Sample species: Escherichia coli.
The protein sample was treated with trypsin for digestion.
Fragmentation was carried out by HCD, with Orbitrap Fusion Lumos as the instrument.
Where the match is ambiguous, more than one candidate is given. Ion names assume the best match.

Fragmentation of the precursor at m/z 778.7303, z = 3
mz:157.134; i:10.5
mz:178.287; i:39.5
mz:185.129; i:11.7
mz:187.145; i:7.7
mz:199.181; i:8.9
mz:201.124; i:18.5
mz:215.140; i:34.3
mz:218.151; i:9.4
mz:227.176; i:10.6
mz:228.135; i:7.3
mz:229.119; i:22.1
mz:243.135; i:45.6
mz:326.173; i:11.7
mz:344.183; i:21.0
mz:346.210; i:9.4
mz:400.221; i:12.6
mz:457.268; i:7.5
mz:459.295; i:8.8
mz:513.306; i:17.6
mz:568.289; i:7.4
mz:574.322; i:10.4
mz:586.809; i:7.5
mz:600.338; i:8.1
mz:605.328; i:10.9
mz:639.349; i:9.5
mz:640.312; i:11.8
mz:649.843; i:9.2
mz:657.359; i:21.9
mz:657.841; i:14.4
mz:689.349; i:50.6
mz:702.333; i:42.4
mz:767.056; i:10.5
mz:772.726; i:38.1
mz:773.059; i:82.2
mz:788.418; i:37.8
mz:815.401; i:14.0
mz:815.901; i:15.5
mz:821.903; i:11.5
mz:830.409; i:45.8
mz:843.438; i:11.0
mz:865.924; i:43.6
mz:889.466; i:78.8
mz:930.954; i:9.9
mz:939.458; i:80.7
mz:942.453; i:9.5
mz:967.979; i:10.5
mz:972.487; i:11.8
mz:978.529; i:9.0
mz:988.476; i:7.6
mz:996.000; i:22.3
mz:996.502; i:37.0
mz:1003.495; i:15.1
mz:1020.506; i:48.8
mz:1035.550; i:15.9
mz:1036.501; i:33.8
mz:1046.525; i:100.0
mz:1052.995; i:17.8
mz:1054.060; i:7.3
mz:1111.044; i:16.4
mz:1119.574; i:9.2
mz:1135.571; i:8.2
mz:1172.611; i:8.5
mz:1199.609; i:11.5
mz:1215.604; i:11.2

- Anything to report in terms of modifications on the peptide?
  The answer is yes: oxidation on M13.

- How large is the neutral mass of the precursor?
  It is 2333.169 Da, since (m/z − 1.00728) × 3 gives that value.

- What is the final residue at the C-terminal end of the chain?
  K (lysine).

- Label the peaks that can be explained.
  218.151 (y2 +AK), 346.210 (y3 +Q), 459.295 (y4 +L), 574.322 (y5 +D), 689.349 (y6 +D), 788.418 (y7 +V), 889.466 (y8 +T), 1036.501 (y9 +M[+15.9949]), 1135.571 (y10 +V), 568.289 (y10^2+), 967.979 (y17^2+), 1111.044 (y20^2+ +ASQ), 185.129 (b2 +LA), 400.221 (b4 +SQ), 513.306 (b5 +L), 600.338 (b6 +S), 657.359 (b7 +G), 843.438 (b8 +W), 972.487 (b9 +E), 1199.609 (b11 +LN), 201.124 (y2-NH3), 830.409 (y14-H2O^2+), 639.349 (b7-H2O), 157.134 (a2), 772.726 (p-H2O^3+), 773.059 (p-NH3^3+), 215.140 (internal EL-CO), 228.135 (internal LN), 229.119 (internal DL), 243.135 (internal EL)

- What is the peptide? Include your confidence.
  LASQLSGWELNVM[+15.9949]TVDDLQAK
ID confidence: 99%

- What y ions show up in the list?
  y2, y3, y4, y5, y6, y7, y8, y9, y10, y17 and y20.

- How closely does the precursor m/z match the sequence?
  Expected m/z 778.7264; deviation +5.0 ppm.

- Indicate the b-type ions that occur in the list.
  b2, b4, b5, b6, b7, b8, b9 and b11.

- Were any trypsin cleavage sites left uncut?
  None were missed.